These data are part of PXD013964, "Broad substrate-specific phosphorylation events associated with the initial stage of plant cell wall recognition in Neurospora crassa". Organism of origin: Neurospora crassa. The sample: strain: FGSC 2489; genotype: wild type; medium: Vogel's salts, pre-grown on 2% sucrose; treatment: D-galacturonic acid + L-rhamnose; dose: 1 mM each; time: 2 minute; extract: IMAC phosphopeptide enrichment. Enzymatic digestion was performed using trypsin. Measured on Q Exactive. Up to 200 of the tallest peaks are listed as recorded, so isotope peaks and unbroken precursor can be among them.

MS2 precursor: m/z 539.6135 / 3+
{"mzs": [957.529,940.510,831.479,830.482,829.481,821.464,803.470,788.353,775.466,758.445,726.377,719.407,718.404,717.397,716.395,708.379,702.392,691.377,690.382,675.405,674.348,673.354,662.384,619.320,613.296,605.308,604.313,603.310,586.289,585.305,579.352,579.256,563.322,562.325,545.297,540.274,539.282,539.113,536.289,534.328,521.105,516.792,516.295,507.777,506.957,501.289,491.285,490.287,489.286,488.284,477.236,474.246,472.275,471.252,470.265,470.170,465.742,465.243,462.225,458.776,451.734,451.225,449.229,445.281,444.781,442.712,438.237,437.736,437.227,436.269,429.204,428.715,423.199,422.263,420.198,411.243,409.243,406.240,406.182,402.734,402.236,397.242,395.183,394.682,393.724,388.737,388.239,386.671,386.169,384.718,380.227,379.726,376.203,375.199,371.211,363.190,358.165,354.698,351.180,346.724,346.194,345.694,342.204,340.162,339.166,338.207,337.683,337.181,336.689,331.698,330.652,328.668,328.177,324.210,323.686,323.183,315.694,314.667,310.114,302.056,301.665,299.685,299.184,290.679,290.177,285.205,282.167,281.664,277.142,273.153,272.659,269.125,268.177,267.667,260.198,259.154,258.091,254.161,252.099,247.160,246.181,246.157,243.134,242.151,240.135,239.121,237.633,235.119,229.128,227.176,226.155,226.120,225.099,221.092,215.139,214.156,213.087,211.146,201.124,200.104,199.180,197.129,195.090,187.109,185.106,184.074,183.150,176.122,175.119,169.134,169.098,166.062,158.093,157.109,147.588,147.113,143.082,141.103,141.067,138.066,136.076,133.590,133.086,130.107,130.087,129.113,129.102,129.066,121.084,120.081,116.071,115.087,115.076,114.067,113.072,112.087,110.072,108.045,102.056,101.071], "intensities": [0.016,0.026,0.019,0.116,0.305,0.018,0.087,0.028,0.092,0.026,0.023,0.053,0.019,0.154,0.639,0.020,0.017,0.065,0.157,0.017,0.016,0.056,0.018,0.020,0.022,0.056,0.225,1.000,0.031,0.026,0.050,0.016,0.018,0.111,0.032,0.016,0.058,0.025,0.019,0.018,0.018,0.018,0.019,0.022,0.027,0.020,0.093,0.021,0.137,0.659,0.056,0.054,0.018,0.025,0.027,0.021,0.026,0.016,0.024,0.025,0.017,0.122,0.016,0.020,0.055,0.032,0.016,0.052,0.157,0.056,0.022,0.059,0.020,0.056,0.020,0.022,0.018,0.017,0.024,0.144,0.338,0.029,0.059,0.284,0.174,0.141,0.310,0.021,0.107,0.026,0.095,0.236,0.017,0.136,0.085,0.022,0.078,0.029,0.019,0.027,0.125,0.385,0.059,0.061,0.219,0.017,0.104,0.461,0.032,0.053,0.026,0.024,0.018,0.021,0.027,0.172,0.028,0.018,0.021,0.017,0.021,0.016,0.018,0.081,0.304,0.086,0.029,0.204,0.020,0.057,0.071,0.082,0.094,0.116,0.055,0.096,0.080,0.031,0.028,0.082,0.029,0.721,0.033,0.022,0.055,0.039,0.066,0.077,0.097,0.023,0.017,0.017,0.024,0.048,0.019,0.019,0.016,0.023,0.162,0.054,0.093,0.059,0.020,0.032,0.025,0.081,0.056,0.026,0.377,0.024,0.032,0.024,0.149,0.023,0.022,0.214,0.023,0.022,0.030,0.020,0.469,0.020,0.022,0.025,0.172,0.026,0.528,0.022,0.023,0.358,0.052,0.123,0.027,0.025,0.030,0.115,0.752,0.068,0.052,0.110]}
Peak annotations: imm Q (101.071); imm E (102.056); imm H (110.072); imm R-NH3 (112.087); imm R (129.113); y1-H2O (157.109); y1-NH3 (158.093); y1 (175.119); y1 isotope (176.122); LI-CO internal (199.180); AQ internal (200.104); QL-CO internal (214.156); LE-CO internal (215.139); LI internal (227.176); y2-NH3 (229.128); QL internal (242.151); LE internal (243.134); y2 (246.157); y2 isotope (247.160); b2-NH3 (268.177); b5-H3PO4^2 (281.664); b5-H3PO4^2 isotope (282.167); b2 (285.205); b5^2 (330.652); LID internal (342.204); b6-H3PO4^2 (345.694); b6-H3PO4^2 isotope (346.194); y3 (375.199); y3 isotope (376.203); b6-NH3^2 (386.169); b6-NH3^2 isotope (386.671); b6^2 (394.682); b6^2 isotope (395.183); b7-H3PO4^2 (402.236); b7-H3PO4^2 isotope (402.734); y7-H2O^2 (406.240); b3 (422.263); b7-NH3^2 (442.712); b7^2 (451.225); b8-H3PO4^2 (458.776); QLID internal (470.265); y4-NH3 (471.252); y4 (488.284); y4 isotope (489.286); y4 2nd isotope (490.287); b4-H3PO4 (491.285); precursor-H3PO4^3 (506.957); b9-H3PO4^2 (516.295); b9-H3PO4^2 isotope (516.792); b5-H3PO4 (562.325); y5-H2O (585.305); y5-NH3 (586.289); y5 (603.310); y5 isotope (604.313); b6-H3PO4 (690.382); y6 (716.395); y6 isotope (717.397); y6 2nd isotope (718.404); b6 (788.353); b7-H3PO4 (803.470); y7 (829.481); y7 isotope (830.482); y7 2nd isotope (831.479); y8-NH3 (940.510); y8 (957.529)
Shortlist:
1. KRHS(ph)AQLIDLEAR: 99%
PTMs: phosphorylation on S4; Theoretical neutral mass: 1615.8196 Da; Bond coverage: 10 of 12; From protein: Involucrin repeat protein (NCU02793, V5IRA6); Protein positions: 10258-10270; Observed mass: 1615.819 Da; Stretches of unproven order: K1-R2, S4-A5